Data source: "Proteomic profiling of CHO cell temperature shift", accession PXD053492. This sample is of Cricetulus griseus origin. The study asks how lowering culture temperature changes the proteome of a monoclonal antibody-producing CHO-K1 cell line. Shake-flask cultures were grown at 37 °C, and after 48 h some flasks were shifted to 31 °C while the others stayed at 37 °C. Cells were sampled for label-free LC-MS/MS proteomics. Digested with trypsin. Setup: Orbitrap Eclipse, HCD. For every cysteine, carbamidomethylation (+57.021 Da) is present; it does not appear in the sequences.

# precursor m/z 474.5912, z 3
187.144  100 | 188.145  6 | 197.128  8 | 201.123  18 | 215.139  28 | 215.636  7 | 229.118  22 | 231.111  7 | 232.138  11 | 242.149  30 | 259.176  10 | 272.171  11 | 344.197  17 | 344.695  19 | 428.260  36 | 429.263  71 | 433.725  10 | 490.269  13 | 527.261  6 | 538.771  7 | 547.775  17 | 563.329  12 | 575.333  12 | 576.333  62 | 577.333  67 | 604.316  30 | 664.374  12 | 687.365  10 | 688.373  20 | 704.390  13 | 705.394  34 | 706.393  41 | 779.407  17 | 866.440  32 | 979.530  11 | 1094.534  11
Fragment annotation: [(187.144, "a2"), (866.440, "y7"), (604.316, "y10(2+)"), (215.139, "b2"), (547.775, "y9(2+)"), (779.407, "y6"), (490.269, "y8(2+)"), (563.329, "y4"), (664.374, "y5"), (1094.534, "y9"), (979.530, "y8"), (272.171, "y2"), (433.725, "y7(2+)"), (197.128, "b2-H2O"), (538.771, "y9-H2O(2+)"), (188.145, "a2 13C")]
Likeliest peptide: TIIDLSDTYKPR (confident)
Chemical formula: C63H104N16O21
Theoretical neutral mass: 1420.7562 Da
Mass error: -3.1 ppm
Share of listed intensity explained: 39%
Bonds covered: 8 of 11
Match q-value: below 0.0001
From protein: Coiled-coil domain-containing protein 93 (Ccdc93, G3H5F2)
Residues: 168-179
Protein's organism: Cricetulus griseus
Measured neutral mass: 1420.752 Da
Order taken from the database: T1-I2, Y9-K10, P11-R12